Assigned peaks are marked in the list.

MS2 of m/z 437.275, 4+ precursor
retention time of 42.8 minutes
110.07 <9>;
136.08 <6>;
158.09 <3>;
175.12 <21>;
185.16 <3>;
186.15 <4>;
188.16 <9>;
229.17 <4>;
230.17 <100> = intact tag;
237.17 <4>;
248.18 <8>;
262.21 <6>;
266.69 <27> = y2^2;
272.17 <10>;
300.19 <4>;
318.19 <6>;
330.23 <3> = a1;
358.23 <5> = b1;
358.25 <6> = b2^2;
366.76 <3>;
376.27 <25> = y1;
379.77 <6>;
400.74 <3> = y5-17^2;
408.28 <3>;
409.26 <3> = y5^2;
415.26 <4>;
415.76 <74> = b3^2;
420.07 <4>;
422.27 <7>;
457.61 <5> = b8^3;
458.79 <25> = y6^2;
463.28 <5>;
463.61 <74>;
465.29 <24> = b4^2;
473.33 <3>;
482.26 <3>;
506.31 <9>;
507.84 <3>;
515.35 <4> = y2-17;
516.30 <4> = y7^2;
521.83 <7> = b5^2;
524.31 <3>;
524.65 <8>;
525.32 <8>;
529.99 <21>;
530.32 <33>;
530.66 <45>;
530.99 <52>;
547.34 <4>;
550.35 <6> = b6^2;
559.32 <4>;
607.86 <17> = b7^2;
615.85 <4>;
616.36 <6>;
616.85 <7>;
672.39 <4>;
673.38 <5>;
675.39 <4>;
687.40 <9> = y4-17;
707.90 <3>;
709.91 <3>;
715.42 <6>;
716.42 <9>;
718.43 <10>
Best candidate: (tmt)-QK(tmt)DVLGDRK(tmt)
Assignment confidence: 0.99
Other candidates: none close
Formula: C68[13C]12H139N18[15N]3O21
Theoretical neutral mass: 1745.0768 Da
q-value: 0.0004
Protein match: Unconventional myosin-Va (Myo5a, Q99104)
Protein positions: 716-724
Precursor neutral mass: 1745.071 Da

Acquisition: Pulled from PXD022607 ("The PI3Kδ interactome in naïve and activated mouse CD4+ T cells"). Organism: Mus musculus. The sample: material: CD4+ T cell blasts; extract: streptavidin affinity purification; mixed: p110δ-AviTag vs control pull-down, unstimulated vs TCR-stimulated. Proteins were proteolysed with trypsin. Data were collected with HCD fragmentation on Q Exactive Plus.